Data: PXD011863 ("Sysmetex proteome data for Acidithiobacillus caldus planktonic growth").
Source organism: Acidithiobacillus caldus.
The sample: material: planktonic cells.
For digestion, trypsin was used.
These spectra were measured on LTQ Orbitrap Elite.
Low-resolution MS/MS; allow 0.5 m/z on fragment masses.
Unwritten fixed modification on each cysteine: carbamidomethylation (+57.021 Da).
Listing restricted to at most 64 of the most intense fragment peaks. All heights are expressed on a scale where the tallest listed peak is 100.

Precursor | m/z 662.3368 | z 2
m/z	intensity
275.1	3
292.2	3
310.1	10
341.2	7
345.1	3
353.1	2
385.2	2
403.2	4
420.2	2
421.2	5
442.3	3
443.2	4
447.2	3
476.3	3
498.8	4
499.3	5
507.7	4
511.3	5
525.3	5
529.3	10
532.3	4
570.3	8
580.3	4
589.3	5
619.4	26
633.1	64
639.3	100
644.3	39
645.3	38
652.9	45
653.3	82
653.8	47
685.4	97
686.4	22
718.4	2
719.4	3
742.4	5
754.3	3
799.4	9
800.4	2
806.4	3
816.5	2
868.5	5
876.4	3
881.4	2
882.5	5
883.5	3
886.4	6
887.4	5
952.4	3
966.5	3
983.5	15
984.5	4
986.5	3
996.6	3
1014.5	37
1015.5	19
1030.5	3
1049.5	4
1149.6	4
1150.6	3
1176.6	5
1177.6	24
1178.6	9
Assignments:
| m/z | ion |
|---|---|
| 310.1 | y2 +YK |
| 525.3 | y4 +SQ |
| 639.3 | y6 +GG |
| 754.3 | y7 +D |
| 882.5 | y9 +GA |
| 983.5 | y10 +T |
| 341.2 | b3 +ALR |
| 442.3 | b4 +T |
| 499.3 | b5 +G |
| 570.3 | b6 +A |
| 685.4 | b7 +D |
| 742.4 | b8 +G |
| 799.4 | b9 +G |
| 886.4 | b10 +S |
| 1014.5 | b11 +Q |
| 1177.6 | b12 +Y |
| 292.2 | y2-H2O |
| 420.2 | y3-H2O |
| 421.2 | y3-NH3 |
| 966.5 | y10-NH3 |
| 868.5 | b10-H2O |
| 996.6 | b11-H2O |
| 986.5 | a11 |
| 653.3 | p-H2O++ |
| 686.4 | b7 M+1 |
| 800.4 | b9 M+1 |
| 883.5 | y9 M+1 |
| 984.5 | y10 M+1 |
| 1015.5 | b11 M+1 |
| 1178.6 | b12 M+1 |
Interpretation: ALRTGADGGSQYK
Estimated confidence: secure, 99%
Modified residues: none; Formula: C55H90N18O20; Theoretical neutral mass: 1322.6579 Da; Precursor mass error: +0.9 ppm; Intensity explained: 58%; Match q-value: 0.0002; Order not fixed by the main ion series: A1-R3